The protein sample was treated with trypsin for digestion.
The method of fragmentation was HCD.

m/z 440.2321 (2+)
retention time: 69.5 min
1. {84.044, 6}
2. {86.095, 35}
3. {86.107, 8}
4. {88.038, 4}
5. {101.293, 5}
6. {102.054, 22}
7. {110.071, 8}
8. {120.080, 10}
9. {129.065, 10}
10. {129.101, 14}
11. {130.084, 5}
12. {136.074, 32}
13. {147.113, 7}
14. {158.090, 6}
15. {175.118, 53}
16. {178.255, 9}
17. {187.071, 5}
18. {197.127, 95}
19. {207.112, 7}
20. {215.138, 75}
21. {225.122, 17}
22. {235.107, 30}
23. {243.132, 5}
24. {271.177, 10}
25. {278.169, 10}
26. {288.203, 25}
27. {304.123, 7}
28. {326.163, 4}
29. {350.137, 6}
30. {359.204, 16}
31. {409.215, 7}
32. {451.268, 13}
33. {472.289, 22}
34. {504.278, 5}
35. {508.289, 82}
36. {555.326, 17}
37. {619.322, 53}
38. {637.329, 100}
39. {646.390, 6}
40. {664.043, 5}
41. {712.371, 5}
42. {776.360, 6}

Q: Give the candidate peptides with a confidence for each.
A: EIEGYLR
Match probability: 98%
Close rivals: n/a

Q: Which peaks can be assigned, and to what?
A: y1 at 175.118; y2 at 288.203; y3 at 451.268; y4 at 508.289; y5 at 637.329; b2 at 243.132; y1-NH3 at 158.090; y2-NH3 at 271.177; y5-H2O at 619.322; b2-H2O at 225.122; a1 at 102.054; a2 at 215.138; EG internal at 187.071; EGY internal at 350.137; imm E-H2O at 84.044; imm L/I at 86.095; imm Y at 136.074

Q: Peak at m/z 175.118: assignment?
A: m/z 175.118 is identified as y1, representing the last residue (R), charge 1+.

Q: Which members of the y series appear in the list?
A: y1, y2, y3, y4 and y5.